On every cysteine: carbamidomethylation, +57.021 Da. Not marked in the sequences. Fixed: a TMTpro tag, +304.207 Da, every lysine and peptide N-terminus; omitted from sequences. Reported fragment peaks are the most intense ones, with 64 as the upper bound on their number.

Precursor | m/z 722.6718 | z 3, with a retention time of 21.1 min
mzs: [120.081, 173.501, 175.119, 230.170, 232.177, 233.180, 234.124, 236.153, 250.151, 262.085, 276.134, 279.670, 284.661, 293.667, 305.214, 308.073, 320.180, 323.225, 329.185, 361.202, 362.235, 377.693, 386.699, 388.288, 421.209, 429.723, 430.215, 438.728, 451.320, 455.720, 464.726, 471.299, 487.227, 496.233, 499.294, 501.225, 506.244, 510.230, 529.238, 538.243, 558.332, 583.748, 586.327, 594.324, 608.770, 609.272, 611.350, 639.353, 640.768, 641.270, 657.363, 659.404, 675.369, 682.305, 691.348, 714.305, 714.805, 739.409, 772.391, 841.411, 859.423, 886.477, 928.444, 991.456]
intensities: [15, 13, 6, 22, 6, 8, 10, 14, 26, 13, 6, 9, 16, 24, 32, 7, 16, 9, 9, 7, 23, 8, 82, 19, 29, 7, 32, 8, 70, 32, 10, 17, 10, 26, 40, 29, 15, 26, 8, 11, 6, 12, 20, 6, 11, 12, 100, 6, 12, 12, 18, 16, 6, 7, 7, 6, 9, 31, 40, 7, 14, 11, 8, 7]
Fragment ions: 451.32 = y1 +K; 611.35 = y2 +C; 739.41 = y3 +Q; 886.48 = y4 +F; 362.24 = b1 +G; 499.29 = b2 +H; 250.15 = b2^2; 586.33 = b3 +S; 293.67 = b3^2; 657.36 = b4 +A; 329.19 = b4^2; 772.39 = b5 +D; 386.70 = b5^2; 859.42 = b6 +S; 430.22 = b6^2; 510.23 = b7^2 +C; 583.75 = b8^2 +M(+15.99); 640.77 = b9^2 +N; 714.31 = b10^2 +F; 594.32 = y2-17; 284.66 = b3-18^2; 639.35 = b4-18; 320.18 = b4-18^2; 377.69 = b5-18^2; 841.41 = b6-18; 421.21 = b6-18^2; 501.23 = b7-18^2; 471.30 = a2; 558.33 = a3; 262.09 = int. M(+15.99)N; 276.13 = int. FQ; 308.07 = int. CM(+15.99); 120.08 = imm F; 305.21 = tag ion; 641.27 = b9^2 13C; 714.81 = b10^2 13C
Ranking:
* GHSADSCM(+15.99)NFQCK, 99%
Mods: oxidation on M8
Monoisotopic mass: 2164.9949 Da
Error: -0.6 ppm
Bond coverage: 12 of 12
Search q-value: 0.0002
From protein: SPARC-like protein 1 (Sparcl1, P24054)
Location: 397-409
Order taken from the database: none

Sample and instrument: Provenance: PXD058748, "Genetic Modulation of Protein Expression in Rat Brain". Source organism: Rattus norvegicus. Experimental condition: material: whole brain. The proteins underwent trypsin digestion. Fragmentation: HCD; instrument: Orbitrap Fusion.